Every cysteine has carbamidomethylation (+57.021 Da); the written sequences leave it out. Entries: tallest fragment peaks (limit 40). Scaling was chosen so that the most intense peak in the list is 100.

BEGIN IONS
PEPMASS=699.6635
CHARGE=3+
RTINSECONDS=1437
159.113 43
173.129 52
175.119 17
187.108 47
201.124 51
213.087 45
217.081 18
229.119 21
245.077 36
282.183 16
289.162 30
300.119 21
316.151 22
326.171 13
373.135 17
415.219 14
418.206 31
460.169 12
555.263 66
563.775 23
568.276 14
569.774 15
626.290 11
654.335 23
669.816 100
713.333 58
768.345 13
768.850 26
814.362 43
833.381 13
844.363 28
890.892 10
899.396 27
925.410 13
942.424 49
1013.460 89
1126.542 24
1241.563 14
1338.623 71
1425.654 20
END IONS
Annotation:
175.119  y1
289.162  y2
418.206  y3
555.263  y4
654.335  y5
814.362  y6
942.424  y7
1013.460  y8
1126.542  y9
563.775  y9²⁺
1241.563  y10
1338.623  y11
669.816  y11²⁺
1425.654  y12
713.333  y12²⁺
899.396  y15²⁺
187.108  b2
415.219  b4
768.850  y13-NH3²⁺
282.183  b3-H2O
159.113  a2
173.129  int. SI-CO
201.124  int. SI
213.087  int. PD
217.081  int. DE-CO
229.119  int. ID
245.077  int. DE
300.119  int. SPD
316.151  int. SID
326.171  int. PDI
373.135  int. DEQ
460.169  int. DEQS
Peptide: VSIDEQSPDIAQCVHENR
Match confidence: 99%
Lower-ranked matches: none in contention
Elemental formula: C85H137N27O33S
Calculated mass: 2095.9593 Da
Precursor mass error: +4.5 ppm
Matched intensity: 91%
Cleavages seen: 15 of 17
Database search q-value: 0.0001
Precursor neutral mass: 2095.969 Da

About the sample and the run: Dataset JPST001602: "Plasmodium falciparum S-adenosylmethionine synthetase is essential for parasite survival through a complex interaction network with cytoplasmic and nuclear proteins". Sample details: organism: Plasmodium falciparum; strain: NF54; extract: streptavidin pull-down of biotinylated proteins; method: nanoLC-MS/MS Orbitrap Exploris 480 DDA positive mode. Proteins were digested with trypsin. Fragmentation mode: HCD.